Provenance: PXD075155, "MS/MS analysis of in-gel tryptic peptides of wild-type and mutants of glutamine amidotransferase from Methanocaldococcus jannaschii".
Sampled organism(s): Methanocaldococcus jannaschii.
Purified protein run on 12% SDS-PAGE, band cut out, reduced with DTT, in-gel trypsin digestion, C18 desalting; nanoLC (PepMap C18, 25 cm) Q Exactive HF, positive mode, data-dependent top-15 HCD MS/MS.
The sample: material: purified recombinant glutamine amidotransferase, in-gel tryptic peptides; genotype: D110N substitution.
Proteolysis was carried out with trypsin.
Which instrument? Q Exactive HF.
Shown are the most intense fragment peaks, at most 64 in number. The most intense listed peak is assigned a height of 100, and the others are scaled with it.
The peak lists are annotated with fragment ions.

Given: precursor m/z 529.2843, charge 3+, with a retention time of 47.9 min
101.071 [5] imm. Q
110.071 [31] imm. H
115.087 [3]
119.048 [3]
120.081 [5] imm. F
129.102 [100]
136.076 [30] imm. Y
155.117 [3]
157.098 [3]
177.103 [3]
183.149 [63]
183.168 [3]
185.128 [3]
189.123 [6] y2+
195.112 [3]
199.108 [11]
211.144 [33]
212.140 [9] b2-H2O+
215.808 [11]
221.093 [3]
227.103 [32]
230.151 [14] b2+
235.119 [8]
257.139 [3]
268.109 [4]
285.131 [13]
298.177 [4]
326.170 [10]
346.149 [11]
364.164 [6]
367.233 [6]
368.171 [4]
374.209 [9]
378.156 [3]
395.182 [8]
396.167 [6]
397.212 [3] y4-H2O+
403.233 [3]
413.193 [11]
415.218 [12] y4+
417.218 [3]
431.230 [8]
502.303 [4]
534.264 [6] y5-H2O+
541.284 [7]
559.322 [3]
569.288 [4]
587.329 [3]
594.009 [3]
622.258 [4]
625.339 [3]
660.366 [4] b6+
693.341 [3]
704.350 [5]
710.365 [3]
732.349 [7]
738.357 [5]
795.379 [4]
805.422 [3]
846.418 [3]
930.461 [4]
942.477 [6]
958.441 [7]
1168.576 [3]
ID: TKPIYGVQFHPEVA, uncertain
Observed mass: 1584.831 Da